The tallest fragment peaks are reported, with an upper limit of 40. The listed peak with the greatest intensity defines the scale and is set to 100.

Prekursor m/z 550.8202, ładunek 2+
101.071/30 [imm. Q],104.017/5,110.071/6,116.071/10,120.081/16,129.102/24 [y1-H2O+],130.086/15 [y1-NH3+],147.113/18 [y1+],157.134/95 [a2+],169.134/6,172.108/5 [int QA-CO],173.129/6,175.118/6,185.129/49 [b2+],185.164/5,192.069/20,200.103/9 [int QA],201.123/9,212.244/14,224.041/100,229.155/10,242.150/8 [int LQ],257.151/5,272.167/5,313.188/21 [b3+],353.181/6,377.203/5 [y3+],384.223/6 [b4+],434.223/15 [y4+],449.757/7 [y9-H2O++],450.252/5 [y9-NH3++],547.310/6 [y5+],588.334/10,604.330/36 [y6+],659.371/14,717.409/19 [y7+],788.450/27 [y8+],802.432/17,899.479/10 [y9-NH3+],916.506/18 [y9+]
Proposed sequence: ALQALGLGSE[+14.0157]K
Conf.: probable
Could also be: n/a
Formula: C48H85N13O16
Monoisotopic mass: 1099.6237 Da
Matched intensity: 61%
Bonds covered: 8 of 10
Protein: Negative regulator of genetic competence ClpC/MecB (clpC, P37571)
Residues: 49-59
Precursor neutral mass: 1099.626 Da

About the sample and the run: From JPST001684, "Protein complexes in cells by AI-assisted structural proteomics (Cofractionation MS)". Sample source (organism): Bacillus subtilis subsp. subtilis str. 168. Sample details: strain: 168. Proteolysis was carried out with trypsin. Acquisition was done on Q Exactive.